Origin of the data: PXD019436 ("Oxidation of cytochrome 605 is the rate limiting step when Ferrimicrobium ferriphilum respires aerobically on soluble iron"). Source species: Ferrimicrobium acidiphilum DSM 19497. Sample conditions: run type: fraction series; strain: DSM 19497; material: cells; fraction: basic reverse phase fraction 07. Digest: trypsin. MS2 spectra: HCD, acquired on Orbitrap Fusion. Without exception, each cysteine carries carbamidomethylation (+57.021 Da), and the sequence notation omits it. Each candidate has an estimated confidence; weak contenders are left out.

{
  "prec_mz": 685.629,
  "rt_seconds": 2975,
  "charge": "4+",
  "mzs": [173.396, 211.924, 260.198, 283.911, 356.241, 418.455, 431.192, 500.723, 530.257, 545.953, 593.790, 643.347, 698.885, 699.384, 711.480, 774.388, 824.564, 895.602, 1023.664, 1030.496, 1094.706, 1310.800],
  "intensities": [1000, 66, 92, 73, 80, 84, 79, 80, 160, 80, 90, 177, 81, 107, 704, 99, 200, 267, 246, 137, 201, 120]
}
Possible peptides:
1. SSQQVLMQAGVGMLSQAQALPQLILK - fairly high, 90%
Chemical formula: C119H207N33O36S2
Theoretical neutral mass: 2738.4823 Da
Bond coverage: 11 of 25
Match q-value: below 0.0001
Protein match: Flagellin (hag, A0A0D8FYD3)
Position in protein: 249-274
Precursor neutral mass: 2738.487 Da
Explained peaks: 260.198 [y2]; 356.241 [y6(2+)]; 431.192 [b4]; 530.257 [b5]; 643.347 [b6]; 711.480 [y6]; 774.388 [b7]; 824.564 [y7]; 895.602 [y8]; 1023.664 [y9]; 1030.496 [b10]; 1094.706 [y10]